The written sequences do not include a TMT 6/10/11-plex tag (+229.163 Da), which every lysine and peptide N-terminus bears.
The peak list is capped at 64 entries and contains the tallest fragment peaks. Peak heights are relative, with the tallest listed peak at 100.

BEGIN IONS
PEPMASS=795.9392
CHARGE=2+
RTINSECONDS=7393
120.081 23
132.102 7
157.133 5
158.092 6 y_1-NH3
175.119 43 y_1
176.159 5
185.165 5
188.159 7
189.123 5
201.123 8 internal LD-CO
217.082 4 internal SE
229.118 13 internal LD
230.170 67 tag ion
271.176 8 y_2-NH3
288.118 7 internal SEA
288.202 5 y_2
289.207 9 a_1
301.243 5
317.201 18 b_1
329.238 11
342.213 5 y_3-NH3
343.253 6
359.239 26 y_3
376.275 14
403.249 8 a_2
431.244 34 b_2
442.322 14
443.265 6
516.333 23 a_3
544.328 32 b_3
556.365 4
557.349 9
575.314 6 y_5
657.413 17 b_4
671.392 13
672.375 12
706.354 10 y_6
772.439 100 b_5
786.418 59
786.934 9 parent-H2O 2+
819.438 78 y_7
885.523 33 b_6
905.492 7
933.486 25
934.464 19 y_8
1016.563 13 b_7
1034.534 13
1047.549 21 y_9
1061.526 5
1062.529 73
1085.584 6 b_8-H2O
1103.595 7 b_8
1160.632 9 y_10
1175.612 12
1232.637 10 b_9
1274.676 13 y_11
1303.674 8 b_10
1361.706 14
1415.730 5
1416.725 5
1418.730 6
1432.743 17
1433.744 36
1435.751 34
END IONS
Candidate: SNILDIMSEAIR (secure)
Modified residues: only the fixed ones
Calculated monoisotopic mass: 1589.8650 Da
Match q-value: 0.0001
Protein match: polyribonucleotide nucleotidyltransferase (PNPase, Q5U1D1)
Residues: 582-593
Species: Drosophila melanogaster
Measured neutral mass: 1589.864 Da

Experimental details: Sample: Drosophila melanogaster. The sample: run type: fraction series; strain: w1118; material: thorax (skeletal muscle), male; mixed conditions: age 1 week and 8 weeks; fraction: 6. Protease used: trypsin. Run on Orbitrap Fusion, fragmented with HCD.